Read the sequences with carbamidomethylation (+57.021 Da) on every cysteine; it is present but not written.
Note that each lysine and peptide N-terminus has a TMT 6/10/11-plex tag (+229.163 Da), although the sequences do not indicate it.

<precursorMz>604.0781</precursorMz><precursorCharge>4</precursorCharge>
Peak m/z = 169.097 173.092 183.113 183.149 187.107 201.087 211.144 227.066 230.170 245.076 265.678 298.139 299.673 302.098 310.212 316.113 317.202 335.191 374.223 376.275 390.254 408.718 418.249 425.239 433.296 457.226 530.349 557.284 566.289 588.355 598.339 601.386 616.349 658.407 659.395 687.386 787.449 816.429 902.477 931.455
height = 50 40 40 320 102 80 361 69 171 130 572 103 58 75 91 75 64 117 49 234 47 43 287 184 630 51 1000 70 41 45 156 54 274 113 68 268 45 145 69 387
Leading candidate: STPTAEDVTAPLVDEGAPGK, 99%
Molecular formula: C99[13C]8H175N23[15N]2O37; Monoisotopic mass: 2412.2790 Da; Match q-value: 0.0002; Taxon: Homo sapiens; Precursor neutral mass: 2412.283 Da; Order not shown by the fragments: P3-T4, V8-V13
Labelled peaks: y1 = 376.275, y2 = 433.296, y3 = 530.349, y3²⁺ = 265.678, y4 = 601.386, y5 = 658.407, y6 = 787.449, y7 = 902.477, b1 = 317.202, b2 = 418.249, b4 = 616.349, b5 = 687.386, b6 = 816.429, b7 = 931.455, b4-H2O = 598.339, a2 = 390.254, a4 = 588.355, a5 = 659.395, internal-AP = 169.097, internal-TA = 173.092, internal-PL-CO = 183.149, internal-AE = 201.087, internal-PL = 211.144, internal-ED-H2O = 227.066, internal-ED = 245.076, internal-DEG = 302.098, internal-PLV = 310.212, internal-AED = 316.113, internal-PLVD = 425.239, internal-LVDE = 457.226, intact tag = 230.170

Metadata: Digestion: trypsin.